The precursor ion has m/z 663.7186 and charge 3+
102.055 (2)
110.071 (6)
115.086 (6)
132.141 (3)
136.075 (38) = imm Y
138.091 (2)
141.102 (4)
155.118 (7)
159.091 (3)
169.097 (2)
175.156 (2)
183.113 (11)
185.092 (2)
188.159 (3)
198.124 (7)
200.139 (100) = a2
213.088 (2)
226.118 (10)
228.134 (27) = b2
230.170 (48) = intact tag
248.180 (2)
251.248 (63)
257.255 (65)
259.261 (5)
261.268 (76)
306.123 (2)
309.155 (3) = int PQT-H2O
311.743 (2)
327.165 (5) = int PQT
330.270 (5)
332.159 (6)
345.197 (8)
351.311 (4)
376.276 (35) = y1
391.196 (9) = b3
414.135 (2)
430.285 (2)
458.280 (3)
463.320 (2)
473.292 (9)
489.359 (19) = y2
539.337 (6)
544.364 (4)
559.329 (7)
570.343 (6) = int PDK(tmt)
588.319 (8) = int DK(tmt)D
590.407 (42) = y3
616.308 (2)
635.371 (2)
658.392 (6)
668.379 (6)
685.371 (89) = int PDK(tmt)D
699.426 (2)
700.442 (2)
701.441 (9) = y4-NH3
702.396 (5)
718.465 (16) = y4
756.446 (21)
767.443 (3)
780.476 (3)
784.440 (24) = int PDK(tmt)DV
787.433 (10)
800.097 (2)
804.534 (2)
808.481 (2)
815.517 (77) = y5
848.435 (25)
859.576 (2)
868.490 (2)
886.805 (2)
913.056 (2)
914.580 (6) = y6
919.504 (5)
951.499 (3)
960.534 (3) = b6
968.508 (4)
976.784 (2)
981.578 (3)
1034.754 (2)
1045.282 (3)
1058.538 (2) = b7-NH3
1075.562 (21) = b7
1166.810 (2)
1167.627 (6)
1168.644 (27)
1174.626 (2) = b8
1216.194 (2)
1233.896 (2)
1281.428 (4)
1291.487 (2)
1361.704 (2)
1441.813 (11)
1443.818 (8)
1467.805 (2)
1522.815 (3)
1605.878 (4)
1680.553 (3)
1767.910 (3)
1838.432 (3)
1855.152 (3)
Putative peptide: NLYPDK(tmt)DVPQTLK(tmt) 0.99
PTMs: a TMT 6/10/11-plex tag on K6 and a TMT 6/10/11-plex tag on K13 | Elemental formula: C85[13C]8H151N19[15N]2O26 | Explained intensity: 52% | Backbone bonds with an ion: 9 of 12 | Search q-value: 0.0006 | From protein: Eukaryotic translation initiation factor 3 subunit E (MGAL_10B018328, A0A8B6E095) | Species: Mytilus galloprovincialis

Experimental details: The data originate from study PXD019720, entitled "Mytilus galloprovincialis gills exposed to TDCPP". The sample under study is from Mytilus galloprovincialis. Experimental condition: run type: fraction series; material: gills; mixed conditions: control, solvent control (acetone) and TDCPP 10 µg/L at 7 and 28 days; extract: high pH reversed-phase peptide fraction; fraction: fraction 4. The digest was prepared with trypsin. Mass spectrometer used: LTQ Orbitrap Elite.